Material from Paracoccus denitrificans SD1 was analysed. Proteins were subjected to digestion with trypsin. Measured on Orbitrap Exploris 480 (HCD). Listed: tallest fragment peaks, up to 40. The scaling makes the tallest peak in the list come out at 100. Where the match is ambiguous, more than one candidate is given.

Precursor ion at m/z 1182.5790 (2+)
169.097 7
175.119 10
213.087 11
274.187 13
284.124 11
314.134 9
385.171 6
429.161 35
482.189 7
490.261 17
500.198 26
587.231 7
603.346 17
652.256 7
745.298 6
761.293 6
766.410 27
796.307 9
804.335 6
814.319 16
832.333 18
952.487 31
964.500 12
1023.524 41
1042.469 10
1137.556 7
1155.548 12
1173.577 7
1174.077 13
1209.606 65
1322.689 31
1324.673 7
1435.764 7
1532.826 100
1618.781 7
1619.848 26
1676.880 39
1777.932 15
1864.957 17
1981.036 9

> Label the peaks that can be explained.
y12: 1532.826
y9: 1209.606
y8: 1023.524
y14: 1676.880
internal PDTD: 429.161
y10: 1322.689
y7: 952.487
y6: 766.410
y13: 1619.848
b5: 500.198
b9: 832.333
y16: 1864.957
y4: 490.261
y5: 603.346
b9-18: 814.319
y15: 1777.932
precursor-18(2+) M+1: 1174.077
y2: 274.187
b12: 1155.548
b3: 284.124
internal PD: 213.087
y1: 175.119
b11: 1042.469
internal PDT: 314.134
b6: 587.231
y11: 1435.764
precursor-18(2+): 1173.577
b2: 169.097
b5-18: 482.189
b8: 745.298
a9: 804.335
b4: 385.171

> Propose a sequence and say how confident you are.
APDTDSTGSPIIWAWYLSEVR [99%]

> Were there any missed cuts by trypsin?
Missed cleavages: none.